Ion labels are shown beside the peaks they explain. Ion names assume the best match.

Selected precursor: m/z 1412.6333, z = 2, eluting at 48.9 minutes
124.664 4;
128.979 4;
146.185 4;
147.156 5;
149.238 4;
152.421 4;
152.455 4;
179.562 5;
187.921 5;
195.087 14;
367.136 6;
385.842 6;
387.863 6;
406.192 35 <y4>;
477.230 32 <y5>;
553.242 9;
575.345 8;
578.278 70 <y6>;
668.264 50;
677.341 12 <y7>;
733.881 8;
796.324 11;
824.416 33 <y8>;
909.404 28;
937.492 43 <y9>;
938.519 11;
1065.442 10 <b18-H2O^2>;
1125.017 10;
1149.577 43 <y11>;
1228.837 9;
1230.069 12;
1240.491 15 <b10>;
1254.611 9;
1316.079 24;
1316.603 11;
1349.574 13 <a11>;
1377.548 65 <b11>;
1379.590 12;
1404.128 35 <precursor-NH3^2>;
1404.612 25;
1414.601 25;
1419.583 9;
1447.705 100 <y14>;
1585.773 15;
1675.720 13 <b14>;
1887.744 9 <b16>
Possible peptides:
* [Acetyl]-HGDSVDQLC[Carbamidomethyl]WHPSNPDLFVTASGDK (very likely)
Modified residues: acetylation on the N-terminus and carbamidomethylation on C9; Mass error: -1.3 ppm; Share of listed intensity explained: 60%; Bonds covered: 9 of 24; Protein: THO complex subunit 3 (THOC3, Q96J01); Residues: 98-122; Taxon: Homo sapiens; Measured neutral mass: 2823.252 Da; Residues whose order the peaks leave open: H1-W10, P12-N14, P15-D16, S22-K25

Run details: The sample was prepared from Homo sapiens. Precursors were fragmented using HCD.